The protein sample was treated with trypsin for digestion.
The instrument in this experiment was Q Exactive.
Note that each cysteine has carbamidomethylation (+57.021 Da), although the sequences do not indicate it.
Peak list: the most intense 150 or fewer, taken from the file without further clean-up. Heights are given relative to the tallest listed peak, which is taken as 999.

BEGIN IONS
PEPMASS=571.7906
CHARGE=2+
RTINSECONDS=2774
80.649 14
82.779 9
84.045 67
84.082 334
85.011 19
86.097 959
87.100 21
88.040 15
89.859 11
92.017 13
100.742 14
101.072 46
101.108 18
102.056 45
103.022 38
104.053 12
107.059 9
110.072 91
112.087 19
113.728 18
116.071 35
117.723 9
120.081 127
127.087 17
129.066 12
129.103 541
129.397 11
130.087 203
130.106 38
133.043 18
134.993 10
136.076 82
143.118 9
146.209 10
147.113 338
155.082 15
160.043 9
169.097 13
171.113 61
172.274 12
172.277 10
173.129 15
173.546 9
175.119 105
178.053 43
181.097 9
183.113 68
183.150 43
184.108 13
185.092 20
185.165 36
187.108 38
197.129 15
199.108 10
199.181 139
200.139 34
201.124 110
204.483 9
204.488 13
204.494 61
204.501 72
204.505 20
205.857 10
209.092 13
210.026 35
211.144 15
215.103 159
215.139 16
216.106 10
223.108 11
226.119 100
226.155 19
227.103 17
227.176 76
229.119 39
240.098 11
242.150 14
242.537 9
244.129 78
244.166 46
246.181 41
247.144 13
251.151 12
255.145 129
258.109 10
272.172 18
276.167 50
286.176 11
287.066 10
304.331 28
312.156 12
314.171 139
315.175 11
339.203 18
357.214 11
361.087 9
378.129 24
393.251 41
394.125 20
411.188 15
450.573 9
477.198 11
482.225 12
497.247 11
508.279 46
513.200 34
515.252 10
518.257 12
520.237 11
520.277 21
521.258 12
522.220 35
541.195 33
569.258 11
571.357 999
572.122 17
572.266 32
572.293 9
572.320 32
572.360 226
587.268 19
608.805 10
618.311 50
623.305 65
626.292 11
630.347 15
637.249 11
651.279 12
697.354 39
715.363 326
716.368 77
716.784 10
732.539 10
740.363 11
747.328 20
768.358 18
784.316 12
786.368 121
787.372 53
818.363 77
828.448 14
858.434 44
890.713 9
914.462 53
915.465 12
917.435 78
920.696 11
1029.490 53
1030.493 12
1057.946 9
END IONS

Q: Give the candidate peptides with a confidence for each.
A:
1. IDKYDDFVK (almost certain, 99%)

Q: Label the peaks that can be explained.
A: 147.113 y1; 246.181 y2; 393.251 y3; 508.279 y4; 623.305 y5; 312.156 y5²⁺; 786.368 y6; 914.462 y7; 1029.490 y8; 515.252 y8²⁺; 229.119 b2; 357.214 b3; 520.277 b4; 129.103 y1-H2O; 130.087 y1-NH3; 768.358 y6-H2O; 339.203 b3-H2O; 201.124 a2; 378.129 DDF internal; 394.125 YDD internal; 477.198 DDFV internal; 522.220 DKYD internal; 541.195 YDDF internal; 84.082 imm. K-NH3; 86.097 imm. L/I; 88.040 imm. D; 101.108 imm. K; 120.081 imm. F; 136.076 imm. Y; 87.100 imm. L/I iso1; 130.106 y1-H2O iso1; 787.372 y6 iso1; 915.465 y7 iso1; 1030.493 y8 iso1

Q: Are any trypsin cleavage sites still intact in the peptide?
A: Yes; the enzyme missed 1, after K3.

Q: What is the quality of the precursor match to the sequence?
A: The expected m/z is 571.7900, making the error +1.0 ppm.

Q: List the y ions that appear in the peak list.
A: y1, y2, y3, y4, y5, y6, y7 and y8.